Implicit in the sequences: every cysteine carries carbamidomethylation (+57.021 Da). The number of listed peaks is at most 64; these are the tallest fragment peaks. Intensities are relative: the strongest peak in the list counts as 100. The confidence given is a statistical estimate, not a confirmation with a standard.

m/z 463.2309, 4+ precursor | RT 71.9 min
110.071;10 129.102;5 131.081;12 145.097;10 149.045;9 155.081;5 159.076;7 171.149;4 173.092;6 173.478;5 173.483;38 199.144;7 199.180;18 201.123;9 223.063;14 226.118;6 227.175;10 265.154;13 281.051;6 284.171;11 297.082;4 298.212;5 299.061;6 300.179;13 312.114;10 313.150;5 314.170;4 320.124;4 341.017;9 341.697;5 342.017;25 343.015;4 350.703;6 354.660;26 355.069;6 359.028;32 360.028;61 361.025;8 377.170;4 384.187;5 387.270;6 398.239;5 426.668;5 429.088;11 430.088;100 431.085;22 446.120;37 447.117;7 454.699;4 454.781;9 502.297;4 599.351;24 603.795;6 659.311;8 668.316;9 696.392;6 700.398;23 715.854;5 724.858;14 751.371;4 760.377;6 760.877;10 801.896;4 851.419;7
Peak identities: 284.171 is y2 | 851.419 is y7 | 603.795 is y10++ | 668.316 is y11++ | 724.858 is y12++ | 760.377 is y13++ | 159.076 is b2 | 129.102 is y1-H2O | 659.311 is y11-H2O++ | 715.854 is y12-H2O++ | 751.371 is y13-H2O++ | 801.896 is y14-H2O++ | 313.150 is b4-H2O | 384.187 is b5-H2O | 131.081 is a2 | 110.071 is imm(H) | 760.877 is y13++ 13C
Rank 1: ASATALEAFHHMALDHK, 0.90
Modifications: none; Monoisotopic mass: 1848.8941 Da; Mass error: +0.2 ppm; Share of listed intensity explained: 16%; Cleavages seen: 7 of 16; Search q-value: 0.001; Precursor neutral mass: 1848.894 Da; Termini: one end was not made by the enzyme; Residues the ladder does not order: A1-S2, A3-T4, A8-H10, H11-D15, H16-K17

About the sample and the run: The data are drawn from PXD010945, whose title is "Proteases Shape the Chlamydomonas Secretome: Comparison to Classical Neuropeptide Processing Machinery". The sample under study is from Chlamydomonas reinhardtii. Conditions of this sample: material: soluble secretome of mating gametes; extract: SDS-PAGE gel slice, tryptic digest. The enzyme used for digestion was trypsin. Spectra were recorded on Orbitrap Fusion using HCD fragmentation.